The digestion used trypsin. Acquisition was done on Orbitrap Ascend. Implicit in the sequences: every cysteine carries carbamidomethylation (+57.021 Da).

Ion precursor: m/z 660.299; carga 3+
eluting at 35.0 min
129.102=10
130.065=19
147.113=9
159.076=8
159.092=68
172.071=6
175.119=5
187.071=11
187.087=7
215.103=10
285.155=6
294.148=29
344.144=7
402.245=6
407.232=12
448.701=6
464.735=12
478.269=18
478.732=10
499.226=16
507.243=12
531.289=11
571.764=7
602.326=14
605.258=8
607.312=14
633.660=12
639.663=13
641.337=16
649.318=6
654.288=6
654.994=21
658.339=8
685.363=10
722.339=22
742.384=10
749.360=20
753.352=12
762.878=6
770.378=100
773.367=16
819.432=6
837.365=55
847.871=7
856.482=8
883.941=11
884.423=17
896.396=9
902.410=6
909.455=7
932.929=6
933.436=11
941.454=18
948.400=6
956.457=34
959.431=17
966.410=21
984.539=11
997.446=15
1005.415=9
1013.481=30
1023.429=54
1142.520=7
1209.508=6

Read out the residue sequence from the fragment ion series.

With m/z 660.299 and charge 3+, the precursor has a neutral mass of 1977.875 Da.

y ladder, starting at 19.018 for water plus a proton, read from the C-terminus:
y1 147.113: +128.095 = K
y2 294.148: +147.035 = M(+15.99)
y3 407.232: +113.084 = L/I
y4 478.269: +71.037 = A
y5 607.312: +129.043 = E
y6 722.339: +115.027 = D
y7 837.365: +115.026 = D
y8 966.410: +129.045 = E
y9 1023.429: +57.019 = G
y10 1209.508: +186.079 = W
Subtracting the last y ion from MH+: 769.37 = residues not identified by this step

Beginning at a proton (1.007), read the b ions from the N-terminus:
b2 172.071: +171.064 = a mass that would fit G + N
b3 285.155: +113.084 = L/I
b(n) 641.337: +356.182 = residues not identified by this step
b(n) 770.378: +129.041 = E
b(n) 956.457: +186.079 = W
b(n) 1013.481: +57.024 = G
b(n) 1142.520: +129.039 = E

Putting the steps together: [gap 171.064]L[gap 356.182]EWGEDDEALM[+15.9949]K. This is not a full sequence. Leu and Ile weigh the same, so both are written L.

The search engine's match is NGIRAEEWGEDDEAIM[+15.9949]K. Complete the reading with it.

Gap 171.064 -> NG (171.064)
Gap 356.182 -> RAE (356.181)
Its calculated mass is 1977.874 Da, and the precursor gives 1977.875.

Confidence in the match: 0.99
Peak identities: 129.102 (y(1)-H2O) | 147.113 (y(1)) | 159.076 (internal GE-CO) | 159.092 (W immonium) | 172.071 (b(2)) | 187.071 (internal GE) | 285.155 (b(3)) | 294.148 (y(2)) | 407.232 (y(3)) | 478.269 (y(4)) | 478.732 (b(8)^2) | 507.243 (b(9)^2) | 571.764 (b(10)^2) | 605.258 (y(10)^2) | 607.312 (y(5)) | 641.337 (b(6)) | 658.339 (y(6)-CH4SO) | 722.339 (y(6)) | 742.384 (a(7)) | 753.352 (b(7)-NH3) | 770.378 (b(7)) | 773.367 (y(7)-CH4SO) | 837.365 (y(7)) | 847.871 (y(14)^2) | 902.410 (y(8)-CH4SO) | 932.929 (y(16)^2) | 933.436 (y(16)^2 13C) | 948.400 (y(8)-H2O) | 956.457 (b(8)) | 959.431 (y(9)-CH4SO) | 966.410 (y(8)) | 1005.415 (y(9)-H2O) | 1013.481 (b(9)) | 1023.429 (y(9)) | 1142.520 (b(10)) | 1209.508 (y(10))
Looks chimeric with: VDELKGTLQTM[+15.9949]M[+15.9949]AENIR (3+, m/z 661.00): 175.119 (y(1)) | 215.103 (b(2)) | 344.144 (b(3)) | 402.245 (y(3)) | 531.289 (y(4)) | 602.326 (y(5)) | 749.360 (y(6)) | 856.482 (b(8)) | 896.396 (y(7)) | 984.539 (b(9)) | 997.446 (y(8))